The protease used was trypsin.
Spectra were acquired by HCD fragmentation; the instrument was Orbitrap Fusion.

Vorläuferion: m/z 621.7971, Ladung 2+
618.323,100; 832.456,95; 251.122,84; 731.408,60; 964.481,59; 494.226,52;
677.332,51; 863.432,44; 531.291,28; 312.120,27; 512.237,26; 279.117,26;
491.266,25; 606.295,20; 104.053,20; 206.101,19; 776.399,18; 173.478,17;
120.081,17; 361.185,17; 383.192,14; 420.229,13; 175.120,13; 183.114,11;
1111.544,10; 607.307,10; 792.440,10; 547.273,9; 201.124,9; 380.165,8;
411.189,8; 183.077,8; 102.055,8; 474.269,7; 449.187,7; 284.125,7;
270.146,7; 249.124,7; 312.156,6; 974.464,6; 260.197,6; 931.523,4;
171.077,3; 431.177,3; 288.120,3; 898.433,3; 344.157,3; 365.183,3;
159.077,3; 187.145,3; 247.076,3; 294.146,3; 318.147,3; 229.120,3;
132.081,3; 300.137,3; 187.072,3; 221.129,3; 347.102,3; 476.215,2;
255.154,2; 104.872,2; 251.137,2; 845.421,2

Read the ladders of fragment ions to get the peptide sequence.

The precursor is at m/z 621.7971, its charge is 2+, and its neutral mass is 1241.580 Da.

y ions: C-terminus first, starting mass water plus a proton (19.018):
y2 260.197: +241.179 = tentatively K + L/I, order unknown
y3 420.229: +160.032 = C(+57.02)
y4 491.266: +71.037 = A
y5 606.295: +115.029 = D
y6 677.332: +71.037 = A
y7 776.399: +99.067 = V
y8 863.432: +87.033 = S
y9 964.481: +101.049 = T
y10 1111.544: +147.063 = F
From: last y ion; to: whole peptide (MH+); difference: 131.04 = M

We read the b series from the N-terminus, starting from a proton (1.007):
b2 279.117: +278.110 = tentatively D + Y, or F + M, order unknown
b3 380.165: +101.048 = T

Result: MFTSVADAC(+57.02)[241.179], incomplete where a mass is shown.

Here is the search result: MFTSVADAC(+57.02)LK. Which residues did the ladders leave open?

- LK: calculated 241.179, observed 241.179
Total: 1241.578 Da calculated, 1241.580 Da from the precursor.

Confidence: very high
Ions assigned: 104.053: imm(M) | 120.081: imm(F) | 251.122: a(2) | 260.197: y(2) | 279.117: b(2) | 347.102: int. DAC(+57.02) | 380.165: b(3) | 420.229: y(3) | 449.187: b(4)-H2O | 491.266: y(4) | 547.273: y(10)-H2O++ | 606.295: y(5) | 677.332: y(6) | 776.399: y(7) | 845.421: y(8)-H2O | 863.432: y(8) | 964.481: y(9) | 1111.544: y(10)